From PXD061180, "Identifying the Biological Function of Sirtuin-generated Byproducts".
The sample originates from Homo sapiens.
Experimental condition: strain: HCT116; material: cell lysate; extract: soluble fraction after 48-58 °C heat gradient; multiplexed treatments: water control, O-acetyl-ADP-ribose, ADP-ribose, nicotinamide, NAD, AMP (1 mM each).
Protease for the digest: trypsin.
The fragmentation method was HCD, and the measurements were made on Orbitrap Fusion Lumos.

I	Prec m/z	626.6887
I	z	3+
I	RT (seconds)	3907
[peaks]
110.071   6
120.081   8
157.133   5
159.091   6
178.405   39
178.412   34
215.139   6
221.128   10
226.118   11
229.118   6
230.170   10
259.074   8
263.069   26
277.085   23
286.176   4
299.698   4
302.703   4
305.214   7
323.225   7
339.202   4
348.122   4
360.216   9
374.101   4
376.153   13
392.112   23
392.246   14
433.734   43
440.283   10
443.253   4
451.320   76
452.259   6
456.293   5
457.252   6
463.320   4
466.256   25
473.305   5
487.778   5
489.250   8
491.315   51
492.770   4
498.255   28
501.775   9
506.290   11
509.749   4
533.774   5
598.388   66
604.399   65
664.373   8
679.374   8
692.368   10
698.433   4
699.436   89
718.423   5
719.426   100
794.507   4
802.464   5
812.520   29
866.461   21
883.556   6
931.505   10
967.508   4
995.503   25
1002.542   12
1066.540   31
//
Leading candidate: (tmtpro)-SVLDM(ox)EAITFK(tmtpro) (secure, 99%)
Molecular formula: C72[13C]14H142N14[15N]4O25S; Mass error: -1.2 ppm; Explained intensity: 68%; Bond coverage: 10 of 10; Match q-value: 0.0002; Protein match: Calpain-1 catalytic subunit (CAPN1, P07384); Neutral mass: 1877.044 Da; Cleavage: one end was not made by the enzyme
Peak labels:
b4	719.426
y3	699.436
y1	451.320
y2	598.388
b3	604.399
b2	491.315
b7	1066.540
y4	812.520
internal DM(ox)	263.069
b6	995.503
internal DM(ox)E	392.112
internal M(ox)E	277.085
b5	866.461
b1	392.246
internal LDM(ox)	376.153
b7-CH4SO	1002.542
b6-CH4SO	931.505
Imm-F	120.081
internal M(ox)E-H2O	259.074
cleaved tag	305.214
internal LD	229.118
y5	883.556
internal IT	215.139
b2-H2O	473.305
b5-CH4SO	802.464
internal DM(ox)E-H2O	374.101
a2	463.320
y4-H2O	794.507
internal AIT	286.176
y2^2	299.698
internal M(ox)EA	348.122
a6	967.508